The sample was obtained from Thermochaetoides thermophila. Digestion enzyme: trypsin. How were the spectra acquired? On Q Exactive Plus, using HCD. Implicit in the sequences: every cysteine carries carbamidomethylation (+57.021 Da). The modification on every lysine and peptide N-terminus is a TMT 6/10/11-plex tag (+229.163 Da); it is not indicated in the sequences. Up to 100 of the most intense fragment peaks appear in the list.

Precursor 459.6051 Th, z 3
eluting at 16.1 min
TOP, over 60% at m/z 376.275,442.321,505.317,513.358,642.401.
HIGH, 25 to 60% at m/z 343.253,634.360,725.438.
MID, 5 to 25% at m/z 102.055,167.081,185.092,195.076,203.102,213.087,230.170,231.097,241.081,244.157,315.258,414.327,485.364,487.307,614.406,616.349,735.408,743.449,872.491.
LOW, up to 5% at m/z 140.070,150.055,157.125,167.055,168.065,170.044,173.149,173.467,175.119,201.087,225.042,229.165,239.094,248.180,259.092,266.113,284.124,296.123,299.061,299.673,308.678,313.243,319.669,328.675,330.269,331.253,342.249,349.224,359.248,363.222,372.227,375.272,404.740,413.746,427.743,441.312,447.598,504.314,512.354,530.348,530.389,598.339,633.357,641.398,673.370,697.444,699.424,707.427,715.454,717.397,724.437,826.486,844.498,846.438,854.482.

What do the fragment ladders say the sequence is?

Converting the precursor at m/z 459.6051 (3+) to neutral mass gives 1375.793 Da.

From a start of water plus a proton (19.018), the y ions read from the C-terminal end:
y1 376.275: +357.257 = K(+229.16)
y2 505.317: +129.042 = E
y3 634.360: +129.043 = E
y4 735.408: +101.048 = T
Between the last y ion and the whole peptide (MH+): 641.39 = a gap that this step does not resolve

b ions: N-terminus first, starting mass one proton (1.007):
b1 343.253: +342.246 = L/I with the terminal +229.16
b2 442.321: +99.068 = V
b3 513.358: +71.037 = A
b4 642.401: +129.043 = E
b5 743.449: +101.048 = T
b6 872.491: +129.042 = E
MH+ less water exceeds the last b ion by 486.30, corresponding to a gap that fits E + K(+229.16) (order open)

With a calculated mass of 1375.796 Da, LVAETEEK is the matched peptide. Caveat: nothing in these steps tells L from I.

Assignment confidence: 0.99
Interpreted peaks: 102.06 is imm(E), 201.09 is int AE, 203.10 is int ET-CO, 213.09 is int ET-H2O, 230.17 is cleaved tag, 231.10 is int ET, 241.08 is int EE-H2O, 244.16 is y2-H2O^2, 259.09 is int EE, 308.68 is y3-H2O^2, 315.26 is a1, 343.25 is b1, 359.25 is y1-NH3, 376.28 is y1, 414.33 is a2, 442.32 is b2, 485.36 is a3, 487.31 is y2-H2O, 505.32 is y2, 513.36 is b3, 614.41 is a4, 616.35 is y3-H2O, 634.36 is y3, 642.40 is b4, 715.45 is a5, 717.40 is y4-H2O, 725.44 is b5-H2O, 735.41 is y4, 743.45 is b5, 844.50 is a6, 846.44 is y5-H2O, 854.48 is b6-H2O, 872.49 is b6